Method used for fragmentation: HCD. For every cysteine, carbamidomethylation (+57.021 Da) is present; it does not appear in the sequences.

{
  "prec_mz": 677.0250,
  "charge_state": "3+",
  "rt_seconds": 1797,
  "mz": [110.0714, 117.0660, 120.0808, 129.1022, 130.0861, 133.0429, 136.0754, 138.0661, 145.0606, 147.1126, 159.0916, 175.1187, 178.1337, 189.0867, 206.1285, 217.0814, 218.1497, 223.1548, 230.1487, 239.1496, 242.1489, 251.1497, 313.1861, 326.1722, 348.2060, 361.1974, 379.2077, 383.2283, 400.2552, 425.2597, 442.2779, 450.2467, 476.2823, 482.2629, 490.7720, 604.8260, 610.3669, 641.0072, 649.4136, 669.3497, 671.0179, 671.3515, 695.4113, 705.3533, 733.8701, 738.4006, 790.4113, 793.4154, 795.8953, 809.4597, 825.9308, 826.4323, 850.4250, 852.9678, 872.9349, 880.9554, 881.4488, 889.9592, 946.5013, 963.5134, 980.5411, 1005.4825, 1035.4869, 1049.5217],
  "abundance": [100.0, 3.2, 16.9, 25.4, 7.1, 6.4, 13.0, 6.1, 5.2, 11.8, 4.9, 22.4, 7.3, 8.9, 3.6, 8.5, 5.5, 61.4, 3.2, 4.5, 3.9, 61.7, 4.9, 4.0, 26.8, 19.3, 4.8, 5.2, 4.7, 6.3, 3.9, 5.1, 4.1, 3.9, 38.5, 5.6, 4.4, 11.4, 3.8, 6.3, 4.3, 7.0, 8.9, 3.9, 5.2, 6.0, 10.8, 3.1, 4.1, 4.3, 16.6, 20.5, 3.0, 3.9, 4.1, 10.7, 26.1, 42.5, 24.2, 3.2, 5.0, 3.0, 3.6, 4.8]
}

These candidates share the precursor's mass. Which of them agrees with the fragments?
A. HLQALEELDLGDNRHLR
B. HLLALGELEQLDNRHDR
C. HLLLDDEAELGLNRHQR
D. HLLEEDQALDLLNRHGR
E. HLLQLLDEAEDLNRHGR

A = HLQALEELDLGDNRHLR. The number of matched b and y ions is 17 for A, 4 for B, 4 for C, 7 for D and 4 for E.

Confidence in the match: 0.99
Assignments: 110.07 [Imm-H]; 175.12 [y1]; 223.15 [a2]; 242.15 [int(LQ)]; 251.15 [b2]; 313.19 [int(LQA)]; 348.21 [y5²⁺]; 361.20 [b3-H2O]; 379.21 [b3]; 425.26 [y3]; 450.25 [b4]; 482.26 [y8-NH3²⁺]; 490.77 [y8²⁺]; 604.83 [y10²⁺]; 669.35 [y11²⁺]; 671.02 [p-H2O³⁺]; 671.35 [p-NH3³⁺]; 695.41 [y5]; 733.87 [y12²⁺]; 790.41 [y13²⁺]; 825.93 [y14²⁺]; 826.43 [y14²⁺ 13C]; 850.43 [y7-NH3]; 880.96 [y15-H2O²⁺]; 881.45 [y15-NH3²⁺]; 889.96 [y15²⁺]; 946.50 [y16²⁺]; 963.51 [y8-NH3]; 980.54 [y8]; 1049.52 [b9]